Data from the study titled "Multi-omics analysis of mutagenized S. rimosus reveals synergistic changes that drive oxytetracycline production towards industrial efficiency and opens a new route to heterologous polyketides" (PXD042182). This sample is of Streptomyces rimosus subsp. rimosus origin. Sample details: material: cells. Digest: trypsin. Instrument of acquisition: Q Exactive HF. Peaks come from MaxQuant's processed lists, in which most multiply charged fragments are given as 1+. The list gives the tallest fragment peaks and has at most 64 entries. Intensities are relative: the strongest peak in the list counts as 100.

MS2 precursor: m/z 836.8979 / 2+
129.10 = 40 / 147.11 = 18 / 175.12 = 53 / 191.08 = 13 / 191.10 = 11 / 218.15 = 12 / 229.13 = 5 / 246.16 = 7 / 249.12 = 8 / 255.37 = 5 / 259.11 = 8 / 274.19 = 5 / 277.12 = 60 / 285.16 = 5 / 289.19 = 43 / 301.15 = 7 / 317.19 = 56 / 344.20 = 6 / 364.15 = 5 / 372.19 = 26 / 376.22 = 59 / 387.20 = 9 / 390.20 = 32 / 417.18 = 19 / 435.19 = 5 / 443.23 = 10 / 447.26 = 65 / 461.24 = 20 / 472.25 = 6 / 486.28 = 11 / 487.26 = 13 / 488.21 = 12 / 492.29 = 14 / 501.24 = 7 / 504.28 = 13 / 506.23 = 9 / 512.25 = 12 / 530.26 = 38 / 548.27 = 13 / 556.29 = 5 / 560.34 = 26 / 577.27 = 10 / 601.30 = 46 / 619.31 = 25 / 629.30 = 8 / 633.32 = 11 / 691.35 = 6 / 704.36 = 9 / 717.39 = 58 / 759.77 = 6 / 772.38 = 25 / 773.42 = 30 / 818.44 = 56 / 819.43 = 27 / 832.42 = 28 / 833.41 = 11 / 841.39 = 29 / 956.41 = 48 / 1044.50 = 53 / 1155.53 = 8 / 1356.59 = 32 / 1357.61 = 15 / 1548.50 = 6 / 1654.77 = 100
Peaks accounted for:
175.12 y1 +R
246.16 y2 +A
317.19 y3 +A
717.39 y7
832.42 y8 +D
1044.50 y10 +PD
772.38 y14(2+)
501.24 b4
629.30 b5 +Q
841.39 b7 +PD
956.41 b8 +D
1356.59 b12
229.13 y2-NH3
1155.53 y11-NH3
577.27 b10-NH3(2+)
Plausible peptides: {"ESQRQPDDLTADAAR": "99%"}
Mods: none; Formula: C66H109N23O28; Calculated monoisotopic mass: 1671.7812 Da; Error: +0.0 ppm; Share of listed intensity explained: 30%; Bond coverage: 8 of 14; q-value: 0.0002; Protein match: Glycerol-3-phosphate dehydrogenase (glpD1, A0ABY3Z5Z3); Organism: Streptomyces rimosus; Neutral mass: 1671.781 Da; Residues whose order the peaks leave open: S2-R4, P6-D7, L9-D12